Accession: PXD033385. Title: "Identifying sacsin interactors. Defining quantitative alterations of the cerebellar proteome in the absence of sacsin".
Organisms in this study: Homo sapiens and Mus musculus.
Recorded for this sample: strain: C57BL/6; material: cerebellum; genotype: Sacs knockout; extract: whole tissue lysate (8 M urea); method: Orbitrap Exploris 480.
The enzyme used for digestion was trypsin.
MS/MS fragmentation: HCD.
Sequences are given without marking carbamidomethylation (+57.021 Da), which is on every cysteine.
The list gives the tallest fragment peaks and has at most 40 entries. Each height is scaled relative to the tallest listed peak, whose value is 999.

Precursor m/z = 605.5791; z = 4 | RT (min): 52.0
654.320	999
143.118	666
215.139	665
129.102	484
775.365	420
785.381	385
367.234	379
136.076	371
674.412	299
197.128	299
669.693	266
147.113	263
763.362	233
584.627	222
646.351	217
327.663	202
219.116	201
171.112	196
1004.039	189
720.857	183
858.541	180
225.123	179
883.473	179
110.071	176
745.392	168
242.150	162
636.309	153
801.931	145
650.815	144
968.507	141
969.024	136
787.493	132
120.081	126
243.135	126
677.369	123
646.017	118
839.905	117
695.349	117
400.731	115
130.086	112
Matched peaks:
- y1 +K, 147.11
- y6, 654.32
- y6^2, 327.66
- y13^2, 745.39
- y14^2 +L, 801.93
- y15^2 +Y, 883.47
- y17^2 +GL, 968.51
- y17^3, 646.02
- y18^2 +A, 1004.04
- y18^3, 669.69
- b2 +EL, 243.14
- y1-H2O, 129.10
- y1-NH3, 130.09
- y6-H2O, 636.31
- b2-H2O, 225.12
- a2, 215.14
- int LG-CO, 143.12
- int LG, 171.11
- int QI, 242.15
- immonium H, 110.07
- immonium Y, 136.08
- y17^3+i, 646.35
Candidates:
  ELGIAGLYLHSKLEQIPEGSHK 90%
Molecular formula: C109H175N29O33; Calculated monoisotopic mass: 2418.2907 Da; Mass error: -1.4 ppm; Backbone bonds with an ion: 8 of 21; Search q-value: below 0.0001; Neutral mass: 2418.287 Da